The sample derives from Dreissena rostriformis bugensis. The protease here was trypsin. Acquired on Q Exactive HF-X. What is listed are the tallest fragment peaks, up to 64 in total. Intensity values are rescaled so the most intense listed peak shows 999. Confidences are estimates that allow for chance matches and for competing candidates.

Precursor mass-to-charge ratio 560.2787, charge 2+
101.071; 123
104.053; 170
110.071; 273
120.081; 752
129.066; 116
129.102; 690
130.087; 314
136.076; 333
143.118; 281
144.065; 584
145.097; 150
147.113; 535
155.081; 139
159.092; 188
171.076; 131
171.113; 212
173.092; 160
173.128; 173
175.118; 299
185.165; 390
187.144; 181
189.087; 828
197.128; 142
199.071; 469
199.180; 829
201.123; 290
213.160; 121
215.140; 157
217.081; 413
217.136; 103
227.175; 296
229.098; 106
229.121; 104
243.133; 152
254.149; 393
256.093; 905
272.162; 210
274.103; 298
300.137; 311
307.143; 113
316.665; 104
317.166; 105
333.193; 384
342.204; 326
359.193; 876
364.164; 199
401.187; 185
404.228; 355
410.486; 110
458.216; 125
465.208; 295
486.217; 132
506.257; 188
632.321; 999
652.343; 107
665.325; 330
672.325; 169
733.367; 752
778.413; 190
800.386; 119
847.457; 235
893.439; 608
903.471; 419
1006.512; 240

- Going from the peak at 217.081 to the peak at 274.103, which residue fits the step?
  The gap comes to 57.022. The residue that fits is glycine (G), residue mass 57.021.

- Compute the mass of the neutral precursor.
  By the relation M = (m/z − 1.00728) × 2, M is 1118.543 Da.

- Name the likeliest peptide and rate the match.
  DTGITPMAWK (0.99)

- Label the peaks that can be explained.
  147.11 = y1, 333.19 = y2, 404.23 = y3, 632.32 = y5, 316.67 = y5^2+, 733.37 = y6, 903.47 = y8, 217.08 = b2, 274.10 = b3, 129.10 = y1-H2O, 130.09 = y1-NH3, 199.07 = b2-H2O, 256.09 = b3-H2O, 189.09 = a2, 254.15 = int. TGI-H2O, 272.16 = int. TGI, 300.14 = int. PMA, 401.19 = int. TPMA, 486.22 = int. PMAW, 104.05 = imm M, 159.09 = imm W

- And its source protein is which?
  Iron-binding zinc finger CDGSH type domain-containing protein (DPMN_042795, A0A9D4CZR9, Dreissena polymorpha), residues 48 to 57; the same sequence is also encoded elsewhere (other genes: 1).

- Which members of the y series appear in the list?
  y1, y2, y3, y5, y6 and y8.

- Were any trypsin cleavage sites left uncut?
  None present.